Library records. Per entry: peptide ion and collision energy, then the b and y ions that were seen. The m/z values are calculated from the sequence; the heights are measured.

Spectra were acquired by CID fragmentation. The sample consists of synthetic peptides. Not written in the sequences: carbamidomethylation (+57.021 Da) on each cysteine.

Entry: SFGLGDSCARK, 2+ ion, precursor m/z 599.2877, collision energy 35
235.1077 → 131 "b2"
292.1292 → 381 "b3"
303.2139 → 36 "y2"
311.1605 → 36 "y5++"
368.6740 → 24 "y6++"
374.2510 → 36 "y3"
397.1847 → 107 "y7++"
405.2133 → 71 "b4"
453.7267 → 202 "y8++"
462.2347 → 12 "b5"
482.2375 → 1000 "y9++"
526.2349 → 24 "b10++"
534.2817 → 119 "y4"
555.7717 → 238 "y10++"
577.2617 → 143 "b6"
621.3137 → 595 "y5"
736.3406 → 179 "y6"
793.3621 → 952 "y7"
824.3243 → 48 "b8"
906.4462 → 83 "y8"
963.4677 → 322 "y9"
1051.4625 → 179 "b10"

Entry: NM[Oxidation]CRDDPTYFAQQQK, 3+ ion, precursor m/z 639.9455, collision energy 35
262.0856 → 30 "b2"
275.1714 → 30 "y2"
301.6665 → 20 "y5++"
347.1258 → 40 "b5++"
375.2007 → 110 "y6++"
403.2299 → 70 "y3"
404.6393 → 310 "b6++"
422.1162 → 20 "b3"
453.1656 → 40 "b7++"
456.7323 → 230 "y7++"
503.6895 → 260 "b8++"
507.2562 → 20 "y8++"
531.2885 → 280 "y4"
555.7825 → 230 "y9++"
578.2173 → 60 "b4"
585.2211 → 790 "b9++"
602.3256 → 610 "y5"
613.2960 → 290 "y10++"
658.7554 → 390 "b10++"
670.8095 → 10 "y11++"
693.2443 → 70 "b5"
694.2739 → 300 "b11++"
748.8600 → 50 "y12++"
749.3940 → 1000 "y6"
758.3032 → 190 "b12++"
808.2712 → 290 "b6"
822.3325 → 150 "b13++"
828.8754 → 210 "y13++"
886.3618 → 300 "b14++"
902.3931 → 30 "y14++"
905.3240 → 20 "b7"
912.4574 → 280 "y7"
1006.3717 → 150 "b8"
1013.5051 → 40 "y8"
1110.5579 → 90 "y9"
1169.4351 → 70 "b9"

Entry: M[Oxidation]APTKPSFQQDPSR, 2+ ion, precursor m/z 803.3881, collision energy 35
359.2037 → 480 "y3"
417.1802 → 30 "b4"
474.2307 → 20 "y4"
545.2752 → 20 "b5"
595.3016 → 50 "y10++"
602.2892 → 20 "y5"
694.3519 → 520 "y12++"
729.3600 → 30 "b7"
730.3478 → 60 "y6"
877.4163 → 20 "y7"
964.4483 → 30 "y8"
1004.4870 → 20 "b9"
1061.5011 → 1000 "y9"
1189.5961 → 50 "y10"
1247.5725 → 380 "b11"
1290.6437 → 20 "y11"
1387.6964 → 70 "y12"

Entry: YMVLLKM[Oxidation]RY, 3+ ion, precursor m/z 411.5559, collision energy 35
295.1111 → 100 "b2"
307.1600 → 10 "y4++"
363.7020 → 40 "y5++"
394.1795 → 20 "b3"
420.2440 → 50 "y6++"
469.7782 → 1000 "y7++"
485.2177 → 30 "y3"
535.2985 → 420 "y8++"
613.3126 → 10 "y4"

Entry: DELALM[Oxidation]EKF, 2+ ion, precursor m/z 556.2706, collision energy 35
166.0863 → 240 "y1"
245.0768 → 550 "b2"
294.1812 → 100 "y2"
342.1753 → 30 "y5++"
358.1609 → 470 "b3"
423.2238 → 150 "y3"
429.1980 → 500 "b4"
434.2359 → 210 "y7++"
473.7311 → 730 "b8++"
498.7572 → 30 "y8++"
542.2820 → 390 "b5"
570.2592 → 350 "y4"
683.3433 → 630 "y5"
689.3174 → 190 "b6"
754.3804 → 750 "y6"
818.3600 → 280 "b7"
867.4645 → 510 "y7"
946.4550 → 1000 "b8"

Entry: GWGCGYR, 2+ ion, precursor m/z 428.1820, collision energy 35
175.1190 → 30 "y1"
244.1080 → 490 "b2"
301.1295 → 40 "b3"
306.6316 → 10 "y5++"
338.1823 → 20 "y2"
395.2037 → 80 "y3"
399.6712 → 40 "y6++"
461.1602 → 30 "b4"
555.2344 → 90 "y4"
612.2559 → 1000 "y5"
681.2449 → 30 "b6"

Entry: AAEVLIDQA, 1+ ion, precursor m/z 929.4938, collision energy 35
371.1925 → 60 "b4"
446.2245 → 30 "y4"
484.2766 → 320 "b5"
559.3086 → 120 "y5"
597.3607 → 710 "b6"
658.3770 → 80 "y6"
712.3876 → 300 "b7"
787.4196 → 40 "y7"
840.4462 → 1000 "b8"
858.4567 → 10 "y8"

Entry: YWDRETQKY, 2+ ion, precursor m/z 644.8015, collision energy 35
310.1761 → 150 "y2"
350.1499 → 140 "b2"
412.7167 → 30 "y6++"
438.2347 → 10 "y3"
465.1768 → 80 "b3"
470.2302 → 20 "y7++"
490.2170 → 20 "b7++"
539.2824 → 60 "y4"
554.2645 → 310 "b8++"
563.2698 → 490 "y8++"
621.2780 → 110 "b4"
750.3206 → 130 "b5"
824.4261 → 140 "y6"
851.3682 → 190 "b6"
939.4531 → 140 "y7"
979.4268 → 1000 "b7"
1107.5217 → 70 "b8"

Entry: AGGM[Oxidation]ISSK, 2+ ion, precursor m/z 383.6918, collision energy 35
129.0659 → 384 "b2"
147.1128 → 164 "y1"
186.0873 → 68 "b3"
217.6341 → 41 "y4++"
234.1448 → 301 "y2"
291.1518 → 123 "y5++"
319.6625 → 507 "y6++"
321.1768 → 603 "y3"
333.1227 → 247 "b4"
348.1733 → 781 "y7++"
434.2609 → 356 "y4"
446.2068 → 247 "b5"
533.2388 → 110 "b6"
581.2963 → 151 "y5"
620.2708 → 233 "b7"
638.3178 → 1000 "y6"
695.3392 → 699 "y7"

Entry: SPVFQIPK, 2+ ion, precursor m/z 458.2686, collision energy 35
147.1128 → 140 "y1"
185.0921 → 210 "b2"
243.1577 → 40 "y4++"
244.1656 → 460 "y2"
284.1605 → 280 "b3"
357.2496 → 190 "y3"
366.2262 → 340 "y6++"
414.7525 → 1000 "y7++"
431.2289 → 410 "b4"
485.3082 → 250 "y4"
559.2875 → 130 "b5"
632.3766 → 870 "y5"
672.3715 → 290 "b6"
731.4450 → 690 "y6"
769.4243 → 170 "b7"
828.4978 → 20 "y7"

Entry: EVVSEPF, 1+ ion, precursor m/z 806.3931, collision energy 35
229.1183 → 10 "b2"
263.1390 → 150 "y2"
328.1867 → 140 "b3"
392.1816 → 20 "y3"
415.2187 → 20 "b4"
479.2137 → 50 "y4"
544.2613 → 1000 "b5"
578.2820 → 40 "y5"
641.3141 → 20 "b6"

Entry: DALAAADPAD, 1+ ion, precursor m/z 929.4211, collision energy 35
300.1554 → 30 "b3"
302.1347 → 60 "y3"
371.1925 → 90 "b4"
417.1616 → 80 "y4"
442.2296 → 330 "b5"
488.1987 → 60 "y5"
513.2667 → 260 "b6"
559.2358 → 130 "y6"
628.2937 → 1000 "b7"
630.2729 → 200 "y7"
725.3464 → 70 "b8"
743.3570 → 60 "y8"
796.3835 → 590 "b9"
814.3941 → 40 "y9"

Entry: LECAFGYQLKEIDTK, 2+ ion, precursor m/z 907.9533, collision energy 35
363.1874 → 150 "y3"
403.1646 → 100 "b3"
474.2017 → 60 "b4"
476.2715 → 160 "y4"
569.3112 → 30 "y9++"
597.8219 → 20 "y10++"
605.3141 → 270 "y5"
621.2701 → 90 "b5"
670.3212 → 30 "b11++"
671.3561 → 90 "y11++"
678.2916 → 40 "b6"
706.8746 → 70 "y12++"
726.8632 → 10 "b12++"
733.4091 → 300 "y6"
784.3767 → 40 "b13++"
786.8900 → 1000 "y13++"
834.9005 → 40 "b14++"
841.3549 → 110 "b7"
846.4931 → 270 "y7"
851.4113 → 180 "y14++"
969.4135 → 90 "b8"
974.5517 → 210 "y8"
1082.4976 → 140 "b9"
1137.6150 → 240 "y9"
1194.6365 → 900 "y10"
1210.5925 → 90 "b10"
1339.6351 → 230 "b11"
1341.7048 → 470 "y11"
1412.7421 → 160 "y12"
1452.7191 → 270 "b12"
1567.7461 → 940 "b13"
1572.7727 → 50 "y13"
1668.7938 → 50 "b14"

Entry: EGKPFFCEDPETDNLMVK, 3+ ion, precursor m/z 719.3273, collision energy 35
246.1812 → 30 "y2"
315.1663 → 20 "b3"
377.2217 → 60 "y3"
410.7153 → 40 "y7++"
412.2191 → 10 "b4"
475.2366 → 20 "y8++"
490.3058 → 30 "y4"
498.2182 → 30 "b8++"
523.7630 → 1000 "y9++"
555.7317 → 80 "b9++"
559.2875 → 30 "b5"
581.2764 → 160 "y10++"
604.3487 → 90 "y5"
645.7977 → 50 "y11++"
668.7794 → 50 "b11++"
706.3559 → 50 "b6"
776.8167 → 10 "b13++"
799.3473 → 50 "y13++"
820.4233 → 300 "y7"
833.8381 → 20 "b14++"
866.3865 → 70 "b7"
872.8815 → 30 "y14++"
890.3802 → 50 "b15++"
921.4078 → 170 "y15++"
949.4659 → 140 "y8"
955.9004 → 170 "b16++"
985.4553 → 20 "y16++"
995.4291 → 80 "b8"
1005.4346 → 130 "b17++"
1046.5187 → 440 "y9"
1110.4561 → 380 "b9"
1161.5457 → 70 "y10"
1290.5883 → 30 "y11"